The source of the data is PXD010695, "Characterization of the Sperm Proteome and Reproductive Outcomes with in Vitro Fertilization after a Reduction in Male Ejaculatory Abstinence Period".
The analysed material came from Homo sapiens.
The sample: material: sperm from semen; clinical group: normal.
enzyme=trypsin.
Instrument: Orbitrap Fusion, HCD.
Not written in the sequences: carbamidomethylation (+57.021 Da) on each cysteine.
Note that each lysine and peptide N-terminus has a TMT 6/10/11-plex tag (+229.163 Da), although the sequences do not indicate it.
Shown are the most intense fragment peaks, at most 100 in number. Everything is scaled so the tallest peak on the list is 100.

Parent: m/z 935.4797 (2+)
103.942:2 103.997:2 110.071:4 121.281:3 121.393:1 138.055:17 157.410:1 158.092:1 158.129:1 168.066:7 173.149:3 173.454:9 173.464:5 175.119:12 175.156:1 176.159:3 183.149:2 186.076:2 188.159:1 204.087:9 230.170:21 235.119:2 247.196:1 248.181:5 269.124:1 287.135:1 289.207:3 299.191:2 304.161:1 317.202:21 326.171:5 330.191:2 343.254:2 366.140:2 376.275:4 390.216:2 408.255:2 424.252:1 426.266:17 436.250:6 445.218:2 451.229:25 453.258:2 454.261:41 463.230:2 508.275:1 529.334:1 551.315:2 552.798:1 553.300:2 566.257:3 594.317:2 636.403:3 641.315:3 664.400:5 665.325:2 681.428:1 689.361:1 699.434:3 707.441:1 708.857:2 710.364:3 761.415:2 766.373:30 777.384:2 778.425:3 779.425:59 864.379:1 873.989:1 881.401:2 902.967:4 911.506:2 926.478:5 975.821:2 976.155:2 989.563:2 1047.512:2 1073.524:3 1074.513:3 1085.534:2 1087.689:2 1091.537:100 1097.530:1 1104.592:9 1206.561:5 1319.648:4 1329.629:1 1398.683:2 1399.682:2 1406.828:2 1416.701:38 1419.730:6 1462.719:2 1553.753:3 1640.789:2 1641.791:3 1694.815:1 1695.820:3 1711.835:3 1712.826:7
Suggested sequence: SHPLDPIDTVDFER
Conf.: secure
Close rivals: -
Modifications: only the fixed ones; Formula: C80[13C]4H129N20[15N]O27; Calculated monoisotopic mass: 1868.9471 Da; Precursor error: -1.2 ppm; Backbone bonds with an ion: 12 of 13; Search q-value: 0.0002; Species: Homo sapiens; Neutral mass: 1868.945 Da; Residues whose order the peaks leave open: P6-I7
Fragment matches: 110.071 [immonium H] | 158.092 [y1-NH3] | 175.119 [y1] | 230.170 [cleaved tag] | 235.119 [int(HP)] | 287.135 [y2-NH3] | 289.207 [a1] | 304.161 [y2] | 317.202 [b1] | 326.171 [int(PLD)] | 426.266 [a2] | 436.250 [b2-H2O] | 451.229 [y3] | 454.261 [b2] | 463.230 [int(HPLD)] | 551.315 [b3] | 552.798 [b8 2+] | 553.300 [b8 2+ isotope] | 566.257 [y4] | 594.317 [b9-H2O 2+] | 636.403 [a4] | 641.315 [int(PIDTVD)] | 664.400 [b4] | 665.325 [y5] | 708.857 [y12 2+] | 710.364 [b11 2+] | 761.415 [b5-H2O] | 766.373 [y6] | 777.384 [y13 2+] | 779.425 [b5] | 864.379 [y7-NH3] | 881.401 [y7] | 926.478 [p-H2O 2+] | 989.563 [b7] | 1073.524 [y9-H2O] | 1074.513 [y9-NH3] | 1091.537 [y9] | 1104.592 [b8] | 1206.561 [y10] | 1319.648 [y11] | 1398.683 [y12-H2O] | 1399.682 [y12-NH3] | 1416.701 [y12] | 1419.730 [b11] | 1553.753 [y13]